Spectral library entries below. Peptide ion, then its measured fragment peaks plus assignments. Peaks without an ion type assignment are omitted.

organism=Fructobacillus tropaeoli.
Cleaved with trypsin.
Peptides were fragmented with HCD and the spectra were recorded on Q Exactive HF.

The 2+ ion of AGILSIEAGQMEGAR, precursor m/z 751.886
- {86.097, 100} = immonium L/I
- {173.128, 4} = int LS-CO
- {175.119, 7} = y1
- {201.124, 6} = int LS
- {214.154, 3} = a3
- {242.150, 40} = b3
- {303.177, 8} = y3
- {327.237, 4} = a4
- {355.233, 4} = b4
- {414.270, 3} = a5
- {424.256, 13} = b5-H2O
- {432.219, 3} = y4
- {442.267, 5} = b5
- {537.336, 2} = b6-H2O
- {563.262, 3} = y5
- {748.341, 8} = y7
- {819.380, 7} = y8
Assignment confidence: firm, 99%

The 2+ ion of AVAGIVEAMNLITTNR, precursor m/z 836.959
- {72.081, 80} = immonium V
- {86.097, 100} = immonium L/I
- {143.118, 56} = a2
- {171.112, 64} = b2
- {175.119, 15} = y1
- {214.155, 14} = a3
- {228.134, 13} = int NL
- {229.118, 8} = int VE
- {242.150, 51} = b3
- {270.179, 11} = int GIV
- {271.177, 18} = a4
- {289.161, 10} = y2
- {299.171, 84} = b4
- {341.219, 19} = int NLI
- {384.261, 56} = a5
- {390.210, 19} = y3
- {412.254, 44} = b5
- {491.256, 40} = y4
- {604.340, 17} = y5
Assignment confidence: firm, 99%

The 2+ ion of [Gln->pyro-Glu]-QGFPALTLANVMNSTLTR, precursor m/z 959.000
- {70.066, 100} = immonium P
- {72.081, 19} = immonium V
- {86.097, 52} = immonium L/I
- {120.081, 12} = immonium F
- {157.134, 8} = int AL-CO
- {169.097, 22} = int PA
- {175.118, 8} = y1
- {185.128, 10} = int AL
- {215.140, 11} = int LT
- {276.165, 15} = y2
- {282.180, 12} = int PAL
- {383.229, 11} = int PALT
- {385.187, 17} = a4
- {389.252, 9} = y3
- {413.182, 74} = b4
- {456.222, 11} = a5
- {484.217, 76} = b5
- {577.332, 7} = y5
- {597.302, 11} = b6
- {680.338, 12} = b7-H2O
- {691.370, 9} = y6
- {822.406, 13} = y7
Assignment confidence: firm, 99%